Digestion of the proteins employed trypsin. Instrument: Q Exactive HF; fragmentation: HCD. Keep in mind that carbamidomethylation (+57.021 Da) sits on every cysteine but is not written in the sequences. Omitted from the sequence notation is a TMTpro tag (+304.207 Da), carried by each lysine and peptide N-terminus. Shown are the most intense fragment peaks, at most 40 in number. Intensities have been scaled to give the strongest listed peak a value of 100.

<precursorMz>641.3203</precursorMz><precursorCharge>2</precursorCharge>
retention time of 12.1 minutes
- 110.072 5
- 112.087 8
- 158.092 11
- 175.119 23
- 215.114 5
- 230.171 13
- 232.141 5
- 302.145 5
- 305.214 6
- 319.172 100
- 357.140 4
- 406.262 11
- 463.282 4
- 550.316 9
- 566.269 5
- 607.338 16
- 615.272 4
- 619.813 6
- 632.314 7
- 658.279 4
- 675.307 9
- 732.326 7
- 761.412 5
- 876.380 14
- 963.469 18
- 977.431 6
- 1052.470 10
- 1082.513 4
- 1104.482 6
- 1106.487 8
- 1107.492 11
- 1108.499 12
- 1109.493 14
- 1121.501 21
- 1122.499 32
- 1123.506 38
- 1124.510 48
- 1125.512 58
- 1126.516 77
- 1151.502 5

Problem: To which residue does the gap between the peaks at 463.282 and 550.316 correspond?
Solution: Difference 87.034, in line with serine (S) (residue mass 87.032).

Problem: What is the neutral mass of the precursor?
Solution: 1280.626 Da, from (m/z − 1.00728) × 2.

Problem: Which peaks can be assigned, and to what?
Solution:
112.09 imm. R-NH3
158.09 y1-NH3
175.12 y1
215.11 y2-NH3
232.14 y2
302.15 y3-NH3
305.21 tag ion
319.17 y3
357.14 PGSD internal
406.26 b1
463.28 b2
550.32 b3
607.34 b4
632.31 prec-H2O++
658.28 y7-NH3
675.31 y7
732.33 y8
761.41 b6
876.38 y10
963.47 b8

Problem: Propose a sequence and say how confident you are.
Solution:
  TGSGPGSDSGR, probability 99%